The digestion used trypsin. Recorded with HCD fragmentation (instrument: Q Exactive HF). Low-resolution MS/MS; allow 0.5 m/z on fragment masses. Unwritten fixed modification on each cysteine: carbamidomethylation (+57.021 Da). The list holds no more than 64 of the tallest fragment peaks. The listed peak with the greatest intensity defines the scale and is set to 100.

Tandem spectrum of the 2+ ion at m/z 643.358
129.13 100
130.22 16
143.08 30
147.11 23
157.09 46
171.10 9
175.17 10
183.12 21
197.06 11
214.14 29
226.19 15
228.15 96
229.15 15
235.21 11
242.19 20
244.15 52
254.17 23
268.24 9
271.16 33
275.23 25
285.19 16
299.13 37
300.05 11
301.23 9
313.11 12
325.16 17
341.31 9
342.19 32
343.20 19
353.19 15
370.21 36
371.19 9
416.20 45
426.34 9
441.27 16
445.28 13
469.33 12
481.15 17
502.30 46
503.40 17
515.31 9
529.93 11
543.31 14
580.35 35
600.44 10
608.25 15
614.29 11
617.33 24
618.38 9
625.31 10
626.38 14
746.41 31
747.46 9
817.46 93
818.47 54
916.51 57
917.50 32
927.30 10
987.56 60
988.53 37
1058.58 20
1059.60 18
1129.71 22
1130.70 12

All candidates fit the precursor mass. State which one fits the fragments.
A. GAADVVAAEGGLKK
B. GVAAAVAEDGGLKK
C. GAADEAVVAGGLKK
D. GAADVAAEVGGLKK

The answer is GVAAAVAEDGGLKK, option B.

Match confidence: 99%
Interpreted peaks: 129.13 a2, 147.11 y1, 157.09 b2, 228.15 b3, 271.16 a4, 275.23 y2, 299.13 b4, 342.19 a5, 370.21 b5, 371.19 b5 M+1, 441.27 a6, 445.28 y4, 469.33 b6, 502.30 y5, 503.40 y5 M+1, 529.93 y11²⁺, 617.33 y6, 618.38 y6 M+1, 746.41 y7, 747.46 y7 M+1, 817.46 y8, 818.47 y8 M+1, 916.51 y9, 917.50 y9 M+1, 987.56 y10, 988.53 y10 M+1, 1058.58 y11, 1129.71 y12, 1130.70 y12 M+1